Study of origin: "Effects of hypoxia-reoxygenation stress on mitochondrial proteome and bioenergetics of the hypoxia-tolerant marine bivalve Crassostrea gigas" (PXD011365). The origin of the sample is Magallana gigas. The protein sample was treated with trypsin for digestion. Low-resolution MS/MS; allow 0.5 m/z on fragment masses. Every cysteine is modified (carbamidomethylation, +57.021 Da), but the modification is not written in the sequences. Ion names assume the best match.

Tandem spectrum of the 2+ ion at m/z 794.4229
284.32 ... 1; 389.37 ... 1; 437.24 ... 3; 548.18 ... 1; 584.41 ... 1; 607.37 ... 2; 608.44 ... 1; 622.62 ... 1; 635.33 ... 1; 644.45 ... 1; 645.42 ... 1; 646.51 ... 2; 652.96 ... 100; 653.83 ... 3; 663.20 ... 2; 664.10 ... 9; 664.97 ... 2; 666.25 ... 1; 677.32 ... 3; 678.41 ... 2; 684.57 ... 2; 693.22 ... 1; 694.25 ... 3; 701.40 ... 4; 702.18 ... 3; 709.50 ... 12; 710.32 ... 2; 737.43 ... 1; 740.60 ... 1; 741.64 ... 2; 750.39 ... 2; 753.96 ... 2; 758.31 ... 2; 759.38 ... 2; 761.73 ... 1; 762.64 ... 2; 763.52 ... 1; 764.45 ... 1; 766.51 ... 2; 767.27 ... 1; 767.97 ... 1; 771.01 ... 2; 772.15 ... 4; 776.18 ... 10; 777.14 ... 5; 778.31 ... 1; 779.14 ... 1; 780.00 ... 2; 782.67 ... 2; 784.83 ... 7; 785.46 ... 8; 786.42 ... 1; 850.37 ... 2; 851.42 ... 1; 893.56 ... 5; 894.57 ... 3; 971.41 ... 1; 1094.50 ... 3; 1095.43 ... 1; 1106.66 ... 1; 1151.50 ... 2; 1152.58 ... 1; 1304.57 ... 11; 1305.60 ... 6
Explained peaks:
mz,ion
437.24,y3
652.96,y11^2+
709.50,y12^2+
785.46,prec-H2O^2+
850.37,y7
851.42,y7 M+1
1094.50,y9
1095.43,y9 M+1
1151.50,b11
1152.58,b11 M+1
1304.57,y11
1305.60,y11 M+1
Ranked matches: {"VAIPLDENEGIYVR": "90%"}
Formula: C71H114N18O23 | Theoretical neutral mass: 1586.8304 Da | Error: +0.5 ppm | Bonds covered: 5 of 13 | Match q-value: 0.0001 | Measured neutral mass: 1586.831 Da | Order not fixed by the main ion series: V1-A2, P4-L5, D6-E7, N8-I11, Y12-R14